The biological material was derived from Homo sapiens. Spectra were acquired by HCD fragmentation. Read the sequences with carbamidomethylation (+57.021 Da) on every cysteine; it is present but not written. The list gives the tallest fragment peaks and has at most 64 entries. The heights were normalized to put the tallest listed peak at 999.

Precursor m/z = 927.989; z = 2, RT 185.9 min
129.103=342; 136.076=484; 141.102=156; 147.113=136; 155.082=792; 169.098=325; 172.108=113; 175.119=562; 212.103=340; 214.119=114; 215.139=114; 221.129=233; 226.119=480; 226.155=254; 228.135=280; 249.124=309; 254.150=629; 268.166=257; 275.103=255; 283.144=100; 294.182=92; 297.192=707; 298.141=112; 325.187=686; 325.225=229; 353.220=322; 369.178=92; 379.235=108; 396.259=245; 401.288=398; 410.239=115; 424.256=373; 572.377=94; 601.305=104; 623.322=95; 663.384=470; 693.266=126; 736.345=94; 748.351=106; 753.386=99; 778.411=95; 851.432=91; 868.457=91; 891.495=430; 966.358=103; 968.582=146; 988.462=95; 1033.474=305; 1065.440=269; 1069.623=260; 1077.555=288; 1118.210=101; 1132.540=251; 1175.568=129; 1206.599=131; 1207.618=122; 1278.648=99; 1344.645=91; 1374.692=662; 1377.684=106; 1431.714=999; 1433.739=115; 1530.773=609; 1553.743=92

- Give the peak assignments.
  m/z 175.119: y1 +R
m/z 401.288: y3 +II
m/z 663.384: y5 +FD
m/z 891.495: y7 +ID
m/z 1206.599: y10 +EAD
m/z 1374.692: y12 +PA
m/z 1431.714: y13 +G
m/z 1530.773: y14 +V
m/z 169.098: b2 +AP
m/z 226.119: b3 +G
m/z 325.187: b4 +V
m/z 424.256: b5 +V
m/z 778.411: b9
m/z 1077.555: b12 +ADI
m/z 141.102: a2
m/z 297.192: a4
m/z 396.259: a5
m/z 155.082: PG internal
m/z 254.150: PGV internal
m/z 298.141: PAE internal
m/z 353.220: PGVV internal
m/z 369.178: PAEA internal
m/z 410.239: PGVVG internal

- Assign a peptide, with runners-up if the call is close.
  - APGVVGPAEADIDFDIIR (confidence 0.99)

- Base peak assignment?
  m/z 1431.714 = y13; the last 13 residues (GPAEADIDFDIIR), charge 1+.

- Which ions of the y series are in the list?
  y1, y3, y5, y7, y10, y12, y13 and y14.